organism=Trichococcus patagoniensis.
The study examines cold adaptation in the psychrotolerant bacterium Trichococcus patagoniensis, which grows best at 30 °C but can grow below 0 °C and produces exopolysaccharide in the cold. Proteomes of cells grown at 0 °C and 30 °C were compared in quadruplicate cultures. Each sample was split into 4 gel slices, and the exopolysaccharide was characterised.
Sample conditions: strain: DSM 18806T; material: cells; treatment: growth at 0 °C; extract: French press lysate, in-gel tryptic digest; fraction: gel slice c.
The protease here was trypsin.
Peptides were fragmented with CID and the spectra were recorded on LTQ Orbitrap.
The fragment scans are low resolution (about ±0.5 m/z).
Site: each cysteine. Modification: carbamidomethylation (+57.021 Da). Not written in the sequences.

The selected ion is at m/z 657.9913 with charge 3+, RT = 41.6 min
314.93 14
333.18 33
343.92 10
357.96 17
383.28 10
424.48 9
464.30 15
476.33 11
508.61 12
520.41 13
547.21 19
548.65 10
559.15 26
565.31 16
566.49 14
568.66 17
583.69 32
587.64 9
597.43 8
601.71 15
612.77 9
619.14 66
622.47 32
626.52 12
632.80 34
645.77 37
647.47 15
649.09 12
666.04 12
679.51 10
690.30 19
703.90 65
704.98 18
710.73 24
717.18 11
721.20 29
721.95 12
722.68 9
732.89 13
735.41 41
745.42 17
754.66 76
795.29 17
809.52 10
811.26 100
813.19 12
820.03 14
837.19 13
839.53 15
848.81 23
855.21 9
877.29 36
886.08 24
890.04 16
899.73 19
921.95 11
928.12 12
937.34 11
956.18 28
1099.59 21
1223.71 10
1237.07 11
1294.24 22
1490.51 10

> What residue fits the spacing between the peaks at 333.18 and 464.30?
Measured gap 131.12 versus residue mass 131.04: a match to methionine (M).

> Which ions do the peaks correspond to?
333.18 = y3 +GTR; 464.30 = y4 +M; 565.31 = y5 +T; 735.41 = y7 +GI; 508.61 = y10++ +PLA; 559.15 = y11++ +T; 632.80 = y12++ +F; 855.21 = b8; 956.18 = b9 +T; 583.69 = b11++ +PL; 619.14 = b12++ +A; 754.66 = b15++ +GIT; 848.81 = b17++ +MG; 899.73 = b18++ +T; 547.21 = y5-H2O; 717.18 = y7-H2O; 877.29 = y17-H2O++; 837.19 = b8-H2O; 811.26 = b16-H2O++

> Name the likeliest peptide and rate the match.
SIDTSM[Oxidation]GFTPLAGITMGTR [99%]